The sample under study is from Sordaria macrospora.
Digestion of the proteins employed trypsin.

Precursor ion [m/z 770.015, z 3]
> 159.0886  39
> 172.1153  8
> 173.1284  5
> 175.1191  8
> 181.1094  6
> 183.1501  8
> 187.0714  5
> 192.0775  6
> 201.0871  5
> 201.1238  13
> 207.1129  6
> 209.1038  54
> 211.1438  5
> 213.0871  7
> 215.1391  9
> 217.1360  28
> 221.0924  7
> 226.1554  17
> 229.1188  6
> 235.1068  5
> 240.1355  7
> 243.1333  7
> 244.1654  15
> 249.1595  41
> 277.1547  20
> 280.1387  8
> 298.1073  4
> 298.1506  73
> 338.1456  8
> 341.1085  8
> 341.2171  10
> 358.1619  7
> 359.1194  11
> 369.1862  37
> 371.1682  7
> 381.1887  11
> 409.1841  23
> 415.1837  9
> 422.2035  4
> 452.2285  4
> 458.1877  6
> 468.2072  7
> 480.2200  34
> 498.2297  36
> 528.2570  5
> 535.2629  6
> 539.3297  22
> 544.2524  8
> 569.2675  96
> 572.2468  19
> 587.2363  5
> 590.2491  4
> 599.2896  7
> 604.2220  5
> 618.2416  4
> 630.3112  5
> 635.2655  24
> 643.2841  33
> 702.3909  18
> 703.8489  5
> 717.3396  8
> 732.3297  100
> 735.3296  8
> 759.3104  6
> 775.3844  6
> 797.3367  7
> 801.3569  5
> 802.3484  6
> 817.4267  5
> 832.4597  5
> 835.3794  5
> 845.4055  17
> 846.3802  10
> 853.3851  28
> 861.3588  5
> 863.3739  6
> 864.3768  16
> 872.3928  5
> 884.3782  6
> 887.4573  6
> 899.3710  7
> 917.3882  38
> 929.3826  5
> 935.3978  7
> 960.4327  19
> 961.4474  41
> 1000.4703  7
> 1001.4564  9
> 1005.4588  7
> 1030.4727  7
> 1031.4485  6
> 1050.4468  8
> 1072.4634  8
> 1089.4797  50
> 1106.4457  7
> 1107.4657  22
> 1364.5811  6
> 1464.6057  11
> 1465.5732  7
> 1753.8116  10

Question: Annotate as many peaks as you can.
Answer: 298.1506 (y3), 369.1862 (y4), 498.2297 (y5), 569.2675 (y6), 732.3297 (y7), 845.4055 (y8), 960.4327 (y9), 1089.4797 (y10), 277.1547 (b2), 635.2655 (b5), 863.3739 (b7), 1106.4457 (b10), 280.1387 (y3-H2O), 480.2200 (y5-H2O), 618.2416 (b5-NH3), 917.3882 (b8-NH3), 249.1595 (a2), 835.3794 (a7), 181.1094 (int. AH-CO), 187.0714 (int. AD), 201.0871 (int. EA), 201.1238 (int. VE-CO), 207.1129 (int. YA-CO), 209.1038 (int. AH), 215.1391 (int. IE-CO), 229.1188 (int. VE), 235.1068 (int. YA), 243.1333 (int. IE), 338.1456 (int. EAH), 341.1085 (int. END-H2O), 358.1619 (int. LED), 359.1194 (int. END), 409.1841 (int. AEAH), 415.1837 (int. DVEA), 458.1877 (int. ENDV)

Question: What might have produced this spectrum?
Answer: YIENDVEADGLEDLYAEAHAA
Estimated confidence: confident
Other contenders: nothing close